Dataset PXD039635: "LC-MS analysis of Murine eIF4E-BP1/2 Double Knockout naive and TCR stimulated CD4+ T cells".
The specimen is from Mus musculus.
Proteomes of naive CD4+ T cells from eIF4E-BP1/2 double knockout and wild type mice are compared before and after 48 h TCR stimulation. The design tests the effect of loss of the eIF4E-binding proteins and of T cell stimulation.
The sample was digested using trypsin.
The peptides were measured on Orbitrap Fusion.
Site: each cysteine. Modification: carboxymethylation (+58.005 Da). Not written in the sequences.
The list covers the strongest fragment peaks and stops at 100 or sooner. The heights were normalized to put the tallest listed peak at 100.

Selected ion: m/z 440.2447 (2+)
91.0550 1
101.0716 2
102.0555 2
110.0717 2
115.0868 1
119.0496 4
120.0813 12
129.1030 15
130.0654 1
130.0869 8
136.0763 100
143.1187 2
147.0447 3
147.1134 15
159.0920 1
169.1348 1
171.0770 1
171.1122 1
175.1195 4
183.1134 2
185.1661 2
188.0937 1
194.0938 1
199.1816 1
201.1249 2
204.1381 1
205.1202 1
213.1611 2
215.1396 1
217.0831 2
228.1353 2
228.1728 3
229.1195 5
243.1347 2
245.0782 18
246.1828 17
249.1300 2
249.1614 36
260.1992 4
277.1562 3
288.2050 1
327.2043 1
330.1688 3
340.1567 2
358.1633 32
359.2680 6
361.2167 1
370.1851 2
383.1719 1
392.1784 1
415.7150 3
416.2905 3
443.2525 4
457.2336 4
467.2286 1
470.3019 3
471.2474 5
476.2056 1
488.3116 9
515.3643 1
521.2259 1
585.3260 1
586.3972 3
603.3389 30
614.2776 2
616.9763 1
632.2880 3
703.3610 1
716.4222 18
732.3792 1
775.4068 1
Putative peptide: YLDEIVK (confidence 99%)
Modified residues: none; Calculated mass: 878.4749 Da; Precursor mass error: -0.1 ppm; Matched intensity: 78%; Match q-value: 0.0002; Protein match: Nucleoprotein TPR (Tpr, F6ZDS4); Residues: 496-502; Taxon: Mus musculus; Observed mass: 878.475 Da; Residues whose order the peaks leave open: none
Annotation: 102.0555 = immonium E; 129.1030 = y1-H2O; 130.0869 = y1-NH3; 136.0763 = immonium Y; 147.1134 = y1; 185.1661 = int(IV-CO); 201.1249 = int(LD-CO); 213.1611 = int(IV); 215.1396 = int(EI-CO); 217.0831 = int(DE-CO); 228.1728 = y2-H2O; 229.1195 = int(LD); 243.1347 = int(EI); 245.0782 = int(DE); 246.1828 = y2; 249.1614 = a2; 277.1562 = b2; 358.1633 = int(LDE); 359.2680 = y3; 457.2336 = int(DEIV); 470.3019 = y4-H2O; 471.2474 = int(LDEI); 488.3116 = y4; 521.2259 = b4; 585.3260 = y5-H2O; 603.3389 = y5; 716.4222 = y6